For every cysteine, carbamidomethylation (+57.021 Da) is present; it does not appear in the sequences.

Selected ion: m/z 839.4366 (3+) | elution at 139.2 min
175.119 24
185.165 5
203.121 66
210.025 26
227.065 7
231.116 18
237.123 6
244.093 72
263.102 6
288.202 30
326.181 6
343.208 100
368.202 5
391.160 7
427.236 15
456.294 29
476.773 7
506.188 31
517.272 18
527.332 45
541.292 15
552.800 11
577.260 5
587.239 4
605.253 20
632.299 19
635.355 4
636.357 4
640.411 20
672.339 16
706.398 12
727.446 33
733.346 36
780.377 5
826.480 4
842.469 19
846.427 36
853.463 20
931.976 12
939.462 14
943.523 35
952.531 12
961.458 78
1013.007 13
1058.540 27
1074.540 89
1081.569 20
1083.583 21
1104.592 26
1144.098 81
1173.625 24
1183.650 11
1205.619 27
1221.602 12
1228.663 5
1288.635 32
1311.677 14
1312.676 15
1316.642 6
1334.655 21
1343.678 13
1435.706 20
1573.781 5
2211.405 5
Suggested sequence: MVPNRPGIAFVEFDTDSLAIPAR [very strong]
Calculated mass: 2515.2893 Da; Backbone bonds with an ion: 13 of 22; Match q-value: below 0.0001; Protein: RRM domain-containing protein (rnp-2, Q21322)
Explained peaks: y1 (175.119), a2 (203.121), b2 (231.116), y3-NH3 (326.181), y3 (343.208), internal PNR (368.202), y4 (456.294), y5 (527.332), y6 (640.411), y7 (727.446), y8 (842.469), y9 (943.523), y10 (1058.540), b10 (1083.583), y11 (1205.619), b12 (1311.677), b12 M+1 (1312.676), y12-H2O (1316.642), y12 (1334.655), b14 (1573.781)
Apparently also in the isolation window: DQFDVIDLTDNDIR/2 at m/z 839.90, with b2 (244.093), y2 (288.202), b3 (391.160), b4 (506.188), y4 (517.272), b5 (605.253), y5 (632.299), y6 (733.346), y7 (846.427), y8 (961.458), y9 (1074.540), y11 (1288.635), y12 (1435.706)

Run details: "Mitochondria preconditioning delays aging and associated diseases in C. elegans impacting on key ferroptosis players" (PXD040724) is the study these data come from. Species: Caenorhabditis elegans. Recorded for this sample: material: whole worms; extract: tryptic digest of worm lysate. Protease: trypsin. What were the spectra measured on? Q Exactive.